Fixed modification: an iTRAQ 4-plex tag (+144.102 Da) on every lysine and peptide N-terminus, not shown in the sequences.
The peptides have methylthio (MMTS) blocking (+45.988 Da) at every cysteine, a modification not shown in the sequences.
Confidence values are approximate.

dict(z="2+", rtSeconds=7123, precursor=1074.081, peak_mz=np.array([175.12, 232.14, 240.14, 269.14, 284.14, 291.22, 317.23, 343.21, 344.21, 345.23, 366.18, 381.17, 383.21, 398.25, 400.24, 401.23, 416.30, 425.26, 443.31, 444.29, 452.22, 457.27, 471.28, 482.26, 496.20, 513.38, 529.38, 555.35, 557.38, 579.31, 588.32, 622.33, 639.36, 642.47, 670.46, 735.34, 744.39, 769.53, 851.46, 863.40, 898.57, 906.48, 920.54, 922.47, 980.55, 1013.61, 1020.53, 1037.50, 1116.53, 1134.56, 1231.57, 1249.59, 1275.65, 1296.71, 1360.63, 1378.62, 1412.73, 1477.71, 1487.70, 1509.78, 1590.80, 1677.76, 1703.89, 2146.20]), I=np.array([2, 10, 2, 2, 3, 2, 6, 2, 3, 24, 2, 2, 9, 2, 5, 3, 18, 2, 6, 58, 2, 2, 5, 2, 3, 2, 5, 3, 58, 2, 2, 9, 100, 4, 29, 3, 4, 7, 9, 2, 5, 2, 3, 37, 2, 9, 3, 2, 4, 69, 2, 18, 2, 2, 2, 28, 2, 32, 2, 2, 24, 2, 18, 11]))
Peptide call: SLVLIVEDPDAPDPAAPQR
How sure: 0.99
Calculated mass: 2146.1392 Da; Bond coverage: 13 of 18; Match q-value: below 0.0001; Protein: YbhB/YbcL family Raf kinase inhibitor-like protein (DN052_16010, A0A2W1K0B2); Protein positions: 40-58; Precursor neutral mass: 2146.147 Da; Order not fixed by the main ion series: P12-D13, P14-A16, P17-R19
Peak annotations: b1 (232.14), a2 (317.23), b2 (345.23), y3 (400.24), a3 (416.30), b3 (444.29), a4 (529.38), b4 (557.38), y6-NH3 (622.33), y6 (639.36), b5 (670.46), b6 (769.53), b7 (898.57), y9 (922.47), b8 (1013.61), y10 (1037.50), y11-H2O (1116.53), y11 (1134.56), y12-H2O (1231.57), y12 (1249.59), b11 (1296.71), y13-H2O (1360.63), y13 (1378.62), y14 (1477.71), y15 (1590.80), y16 (1703.89)

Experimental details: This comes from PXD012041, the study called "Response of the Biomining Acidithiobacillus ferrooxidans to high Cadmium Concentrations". The material is from Acidithiobacillus ferrooxidans ATCC 53993. The peptides result from digestion with trypsin. Note that the instrument was TripleTOF 5600.